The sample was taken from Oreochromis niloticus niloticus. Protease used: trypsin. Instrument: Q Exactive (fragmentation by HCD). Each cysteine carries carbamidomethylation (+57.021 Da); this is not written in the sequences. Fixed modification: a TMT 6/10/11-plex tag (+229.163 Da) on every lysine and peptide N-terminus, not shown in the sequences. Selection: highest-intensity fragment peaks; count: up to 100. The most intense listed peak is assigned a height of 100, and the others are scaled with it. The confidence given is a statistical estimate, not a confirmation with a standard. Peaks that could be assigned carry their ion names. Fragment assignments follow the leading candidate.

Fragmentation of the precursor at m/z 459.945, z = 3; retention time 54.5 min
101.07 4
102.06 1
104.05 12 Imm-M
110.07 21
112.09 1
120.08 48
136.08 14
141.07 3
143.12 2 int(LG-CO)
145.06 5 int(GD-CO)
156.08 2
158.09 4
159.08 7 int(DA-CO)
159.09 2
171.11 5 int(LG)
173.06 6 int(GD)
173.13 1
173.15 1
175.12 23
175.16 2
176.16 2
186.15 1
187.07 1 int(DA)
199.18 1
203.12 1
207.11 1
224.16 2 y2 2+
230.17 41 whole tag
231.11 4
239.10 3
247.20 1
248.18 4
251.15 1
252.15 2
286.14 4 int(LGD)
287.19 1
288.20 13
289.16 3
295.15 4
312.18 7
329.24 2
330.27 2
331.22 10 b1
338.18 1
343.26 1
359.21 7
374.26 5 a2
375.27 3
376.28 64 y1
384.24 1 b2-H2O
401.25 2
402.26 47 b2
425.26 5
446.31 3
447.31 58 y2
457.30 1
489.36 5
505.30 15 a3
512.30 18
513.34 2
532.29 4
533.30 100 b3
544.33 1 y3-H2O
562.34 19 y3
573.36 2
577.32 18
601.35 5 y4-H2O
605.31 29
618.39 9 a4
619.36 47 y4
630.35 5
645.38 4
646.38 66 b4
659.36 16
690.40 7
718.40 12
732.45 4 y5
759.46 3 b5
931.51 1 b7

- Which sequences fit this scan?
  {"TAMLLGDAK": "confident, 99%"}

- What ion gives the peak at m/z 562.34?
  m/z 562.34 is y3: the last 3 residues (DAK), charge 1+.

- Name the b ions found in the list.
  b1, b2, b3, b4, b5 and b7.